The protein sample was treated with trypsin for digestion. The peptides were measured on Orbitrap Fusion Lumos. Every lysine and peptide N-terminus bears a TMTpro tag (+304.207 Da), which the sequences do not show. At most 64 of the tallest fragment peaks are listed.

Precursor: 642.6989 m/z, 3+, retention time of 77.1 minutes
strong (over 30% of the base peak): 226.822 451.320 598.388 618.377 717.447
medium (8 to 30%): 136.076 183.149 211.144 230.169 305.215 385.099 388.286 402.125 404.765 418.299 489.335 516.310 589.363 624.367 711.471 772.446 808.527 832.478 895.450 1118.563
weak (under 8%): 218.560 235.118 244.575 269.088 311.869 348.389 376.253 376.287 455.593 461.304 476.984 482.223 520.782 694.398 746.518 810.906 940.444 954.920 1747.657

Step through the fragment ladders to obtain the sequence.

Precursor m/z = 642.6989, charge = 3+, neutral mass = 1925.075 Da.

Take water plus a proton (19.018) as the start and read the y series from the C-terminus:
y1 451.320: +432.302 = K(+304.21)
y2 598.388: +147.068 = F
y3 711.471: +113.083 = L/I
y4 808.527: +97.056 = P
Beyond the last y ion, up to the whole peptide (MH+): 1117.56 = an unresolved gap

b series, read from the N-terminus, beginning at a proton (1.007):
b1 418.299: +417.292 = L/I with the terminal +304.21
b2 489.335: +71.036 = A
b3 618.377: +129.042 = E
b4 717.447: +99.070 = V
b5 832.478: +115.031 = D
b? 1118.563: +286.085 = an unresolved gap

Partial sequence: LAEVD{286.085}PLFK. Mass does not tell L from I, so L stands for either.

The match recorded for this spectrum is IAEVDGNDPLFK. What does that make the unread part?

GND accounts for the 286.085 gap (calc. 286.091).
The peptide's calculated mass is 1925.076 Da.

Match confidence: confident, 99%
Interpreted peaks: y1 451.32, y2 598.39, y3 711.47, y4 808.53, y4²⁺ 404.77, b1 418.30, b2 489.34, b3 618.38, b4 717.45, b5 832.48, b8 1118.56, int PL-CO 183.15, int PL 211.14, int DGND 402.13, tag ion 305.22